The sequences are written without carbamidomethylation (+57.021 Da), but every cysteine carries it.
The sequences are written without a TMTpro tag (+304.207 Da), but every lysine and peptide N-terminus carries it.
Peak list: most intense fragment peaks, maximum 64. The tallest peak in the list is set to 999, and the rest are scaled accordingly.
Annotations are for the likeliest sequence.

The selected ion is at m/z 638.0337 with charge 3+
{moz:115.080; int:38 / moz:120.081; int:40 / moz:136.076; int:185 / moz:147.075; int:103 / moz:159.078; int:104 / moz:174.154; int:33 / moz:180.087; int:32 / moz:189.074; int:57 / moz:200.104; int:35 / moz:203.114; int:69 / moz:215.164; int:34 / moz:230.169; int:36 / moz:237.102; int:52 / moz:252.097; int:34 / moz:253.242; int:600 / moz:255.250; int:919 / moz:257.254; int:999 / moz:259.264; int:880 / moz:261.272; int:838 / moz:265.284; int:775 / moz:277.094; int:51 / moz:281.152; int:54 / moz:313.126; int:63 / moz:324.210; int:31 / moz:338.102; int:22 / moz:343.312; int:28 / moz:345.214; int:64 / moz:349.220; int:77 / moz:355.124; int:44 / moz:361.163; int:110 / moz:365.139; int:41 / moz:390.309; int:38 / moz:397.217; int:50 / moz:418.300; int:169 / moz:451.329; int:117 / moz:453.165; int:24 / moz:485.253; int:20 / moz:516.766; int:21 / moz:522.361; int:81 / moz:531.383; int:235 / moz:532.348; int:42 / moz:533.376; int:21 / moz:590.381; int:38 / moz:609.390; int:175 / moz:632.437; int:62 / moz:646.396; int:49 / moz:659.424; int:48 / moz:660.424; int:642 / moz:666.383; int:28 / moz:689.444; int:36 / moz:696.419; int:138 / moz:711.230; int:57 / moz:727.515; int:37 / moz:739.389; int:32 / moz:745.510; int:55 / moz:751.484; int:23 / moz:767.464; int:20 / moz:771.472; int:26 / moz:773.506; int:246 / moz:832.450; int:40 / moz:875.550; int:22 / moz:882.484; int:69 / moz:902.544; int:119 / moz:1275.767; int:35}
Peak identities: 522.36 [y2]; 609.39 [y3]; 696.42 [y4]; 767.46 [y5]; 882.48 [y6]; 418.30 [b1]; 531.38 [b2]; 660.42 [b3]; 773.51 [b4]; 902.54 [b5]; 739.39 [y11-NH3^2+]; 390.31 [a1]; 632.44 [a3]; 745.51 [a4]
Proposed peptide: LLELEQDASSAK
Confidence: 0.99
Not ruled out: nothing close
Cleavages seen: 10 of 11
Protein: Wings apart-like protein homolog (Wapl, A0A8C2QMA5)
Protein positions: 753-764
Organism: Cricetulus griseus
Stretches of unproven order: A11-K12

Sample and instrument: Organism of origin: Cricetulus griseus. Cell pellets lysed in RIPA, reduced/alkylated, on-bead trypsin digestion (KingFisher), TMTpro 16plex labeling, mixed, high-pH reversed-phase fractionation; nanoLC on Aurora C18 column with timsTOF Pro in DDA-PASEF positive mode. Experimental condition: run type: fraction series; strain: CHO-K1 GS; material: cells; extract: tryptic peptides, high pH reversed-phase fraction; fraction: fraction 2. Protease used: trypsin. MS used: timsTOF Pro.